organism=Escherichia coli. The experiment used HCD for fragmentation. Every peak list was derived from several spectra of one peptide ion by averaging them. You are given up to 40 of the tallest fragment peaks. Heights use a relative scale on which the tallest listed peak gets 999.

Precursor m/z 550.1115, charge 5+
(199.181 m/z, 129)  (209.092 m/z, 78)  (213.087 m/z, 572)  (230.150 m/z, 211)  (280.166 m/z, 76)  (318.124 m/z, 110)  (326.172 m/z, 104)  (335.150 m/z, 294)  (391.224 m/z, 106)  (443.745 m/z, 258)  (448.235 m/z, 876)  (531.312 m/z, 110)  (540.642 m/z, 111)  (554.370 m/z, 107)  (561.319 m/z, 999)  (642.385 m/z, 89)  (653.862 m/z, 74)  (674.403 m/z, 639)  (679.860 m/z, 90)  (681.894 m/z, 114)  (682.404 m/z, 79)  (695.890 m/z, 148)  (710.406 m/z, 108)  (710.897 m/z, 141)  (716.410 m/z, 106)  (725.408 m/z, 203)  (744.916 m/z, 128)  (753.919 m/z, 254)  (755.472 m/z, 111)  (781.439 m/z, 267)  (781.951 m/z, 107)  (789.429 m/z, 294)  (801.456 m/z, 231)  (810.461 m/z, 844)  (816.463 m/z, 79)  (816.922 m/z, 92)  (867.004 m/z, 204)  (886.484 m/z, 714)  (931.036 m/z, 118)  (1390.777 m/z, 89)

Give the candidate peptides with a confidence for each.
1. TKPTQHSVKELLSIGIQPDILIC[+57.0215]R 99%

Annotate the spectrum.
213.087 PD internal | 230.150 b2 | 318.124 y2-NH3 | 326.172 PDI internal | 335.150 y2 | 443.745 y7++ | 448.235 y3 | 540.642 b15+++ | 561.319 y4 | 674.403 y5 | 681.894 b12++ | 682.404 b12++ iso1 | 716.410 b13-H2O++ | 725.408 b13++ | 781.951 b14++ | 789.429 y6 | 801.456 b15-H2O++ | 810.461 b15++ | 867.004 b16++ | 886.484 y7 | 931.036 b17++

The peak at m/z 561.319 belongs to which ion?
m/z 561.319: y4, the last 4 residues (LICR), charge 1+.

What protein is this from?
CTP synthase (pyrG, P0A7E5), residues 188 to 211.